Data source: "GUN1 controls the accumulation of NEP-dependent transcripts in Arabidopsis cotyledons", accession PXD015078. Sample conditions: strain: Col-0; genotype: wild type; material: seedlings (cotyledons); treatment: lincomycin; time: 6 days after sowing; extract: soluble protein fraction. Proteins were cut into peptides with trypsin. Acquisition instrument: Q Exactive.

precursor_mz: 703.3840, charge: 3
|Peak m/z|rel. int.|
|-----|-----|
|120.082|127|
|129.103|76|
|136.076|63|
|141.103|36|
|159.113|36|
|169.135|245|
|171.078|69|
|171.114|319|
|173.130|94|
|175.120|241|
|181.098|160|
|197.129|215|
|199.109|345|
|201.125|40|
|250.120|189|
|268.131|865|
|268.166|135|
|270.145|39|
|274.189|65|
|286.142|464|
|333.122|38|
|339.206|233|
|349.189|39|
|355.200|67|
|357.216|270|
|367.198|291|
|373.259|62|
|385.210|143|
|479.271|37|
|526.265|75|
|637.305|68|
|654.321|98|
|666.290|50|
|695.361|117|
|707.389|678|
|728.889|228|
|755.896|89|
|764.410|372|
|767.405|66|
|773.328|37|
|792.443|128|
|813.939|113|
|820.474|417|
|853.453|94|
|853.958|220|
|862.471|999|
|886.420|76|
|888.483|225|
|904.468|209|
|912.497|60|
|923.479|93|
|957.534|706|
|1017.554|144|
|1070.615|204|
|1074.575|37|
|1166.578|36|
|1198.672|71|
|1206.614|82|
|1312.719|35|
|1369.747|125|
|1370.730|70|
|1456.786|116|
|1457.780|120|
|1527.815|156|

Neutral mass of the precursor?
Result 2107.130 Da; calc: (m/z − 1.00728) × 3.

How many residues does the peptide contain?
20 residues in total.

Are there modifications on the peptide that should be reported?
None to report.

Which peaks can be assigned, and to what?
136.076: immonium Y
169.135: int. VP-CO
171.114: a2
175.120: y1
181.098: b2-H2O
197.129: int. VP
199.109: b2
268.131: b3-H2O
268.166: int. PVA
274.189: y2
286.142: b3
355.200: int. PVAS
357.216: a4
367.198: b4-H2O
373.259: y3
385.210: b4
479.271: y8^2+
526.265: int. PVASGN
707.389: y6
728.889: y13^2+
755.896: y14-NH3^2+
764.410: y14^2+
813.939: y15^2+
820.474: y7
853.958: y16-NH3^2+
862.471: y16^2+
957.534: y8
1070.615: y9
1198.672: y10
1312.719: y11
1369.747: y12
1456.786: y13
1457.780: y13 iso1
1527.815: y14

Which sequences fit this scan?
PTSVPVASGNQLHIGNYVVR
Assignment confidence: very high, 99%

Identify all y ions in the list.
y1, y2, y3, y6, y7, y8, y9, y10, y11, y12, y13, y14, y15 and y16.

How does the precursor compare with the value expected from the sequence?
By calculation the m/z is 703.3798, which means an error of +6.0 ppm.

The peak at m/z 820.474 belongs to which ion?
m/z 820.474 = y7; the last 7 residues (IGNYVVR), charge 1+.